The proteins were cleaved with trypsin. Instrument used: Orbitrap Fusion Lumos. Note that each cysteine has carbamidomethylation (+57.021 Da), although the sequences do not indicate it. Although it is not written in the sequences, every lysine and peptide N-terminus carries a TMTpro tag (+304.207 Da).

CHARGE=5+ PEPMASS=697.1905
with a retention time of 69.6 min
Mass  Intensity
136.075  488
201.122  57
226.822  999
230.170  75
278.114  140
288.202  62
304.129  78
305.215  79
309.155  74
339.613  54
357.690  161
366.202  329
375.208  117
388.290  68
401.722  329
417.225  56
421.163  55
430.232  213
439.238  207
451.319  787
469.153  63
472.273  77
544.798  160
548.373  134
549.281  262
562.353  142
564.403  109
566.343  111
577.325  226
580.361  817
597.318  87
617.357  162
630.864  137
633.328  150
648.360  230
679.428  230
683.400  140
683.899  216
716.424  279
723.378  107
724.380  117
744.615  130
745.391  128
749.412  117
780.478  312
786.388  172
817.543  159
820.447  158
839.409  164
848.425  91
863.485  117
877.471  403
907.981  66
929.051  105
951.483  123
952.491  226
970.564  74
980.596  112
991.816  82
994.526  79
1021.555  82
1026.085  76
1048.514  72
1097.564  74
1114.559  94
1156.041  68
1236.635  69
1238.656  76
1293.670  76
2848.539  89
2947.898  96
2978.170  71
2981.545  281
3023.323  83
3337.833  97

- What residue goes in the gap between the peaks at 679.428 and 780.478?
  The spacing of 101.050 matches threonine (T), whose residue mass is 101.048.

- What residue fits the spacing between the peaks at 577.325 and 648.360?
  The gap comes to 71.035. The residue that fits is alanine (A), residue mass 71.037.

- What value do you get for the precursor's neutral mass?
  Taking the proton mass 1.00728 off the m/z and then multiplying by 5 gives 3480.916 Da.

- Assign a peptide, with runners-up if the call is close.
  * GTNATAGYGVITNTTDKEVTVTVEK: 99%

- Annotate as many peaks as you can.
  136.075 -> Y immonium, 278.114 -> GYG internal, 305.215 -> whole tag, 430.232 -> ITNT internal, 451.319 -> y1, 562.353 -> y2-H2O, 577.325 -> b3, 580.361 -> y2, 648.360 -> b4, 679.428 -> y3, 749.412 -> b5, 780.478 -> y4, 820.447 -> b6, 877.471 -> b7, 929.051 -> y11^2, 970.564 -> y12-H2O^2, 980.596 -> y6, 1097.564 -> b9, 1293.670 -> b20-NH3^2
Probably mixed in: APSGVYGTVIDAQVYSR [z=3] - 617.357 -> b4, 716.424 -> b5, 723.378 -> y6, 951.483 -> y8